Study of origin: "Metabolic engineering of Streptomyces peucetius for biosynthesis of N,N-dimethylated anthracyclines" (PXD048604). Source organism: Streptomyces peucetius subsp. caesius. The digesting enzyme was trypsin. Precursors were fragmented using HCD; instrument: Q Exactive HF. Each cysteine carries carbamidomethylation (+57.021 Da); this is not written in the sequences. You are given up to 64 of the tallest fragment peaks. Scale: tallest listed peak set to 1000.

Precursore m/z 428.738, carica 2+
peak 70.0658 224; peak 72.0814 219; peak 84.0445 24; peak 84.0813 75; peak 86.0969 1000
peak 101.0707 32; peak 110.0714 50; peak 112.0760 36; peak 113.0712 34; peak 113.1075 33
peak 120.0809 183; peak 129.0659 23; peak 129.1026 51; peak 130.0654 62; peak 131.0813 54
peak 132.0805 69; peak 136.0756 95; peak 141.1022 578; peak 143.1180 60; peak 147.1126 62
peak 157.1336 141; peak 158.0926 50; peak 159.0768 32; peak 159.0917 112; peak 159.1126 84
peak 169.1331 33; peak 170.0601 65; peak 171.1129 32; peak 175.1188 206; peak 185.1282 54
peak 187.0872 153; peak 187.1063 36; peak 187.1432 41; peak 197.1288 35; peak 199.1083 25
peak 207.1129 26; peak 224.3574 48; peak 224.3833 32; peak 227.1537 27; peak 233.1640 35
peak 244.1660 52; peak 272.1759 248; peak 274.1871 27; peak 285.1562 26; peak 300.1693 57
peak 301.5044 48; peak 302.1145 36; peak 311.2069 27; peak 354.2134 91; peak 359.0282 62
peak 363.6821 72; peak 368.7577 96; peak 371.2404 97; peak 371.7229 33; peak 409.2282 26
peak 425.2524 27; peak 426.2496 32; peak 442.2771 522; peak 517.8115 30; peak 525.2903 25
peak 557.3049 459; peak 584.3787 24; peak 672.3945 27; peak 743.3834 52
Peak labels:
y1 175.1188
y2 274.1871
y3 371.2404
y4 442.2771
y5 557.3049
y6 743.3834
b2 300.1693
y1-NH3 158.0926
y3-NH3 354.2134
y4-NH3 425.2524
y6-NH3²⁺ 363.6821
a2 272.1759
int. PV-CO 169.1331
int. PV 197.1288
int. WD 302.1145
Imm-P 70.0658
Imm-V 72.0814
Imm-L/I 86.0969
Imm-W 159.0917
Plausible peptides:
- LWDAPVR | very high, 99%
Modifications: none
Theoretical neutral mass: 855.4603 Da
Share of listed intensity explained: 56%
Bond coverage: 6 of 6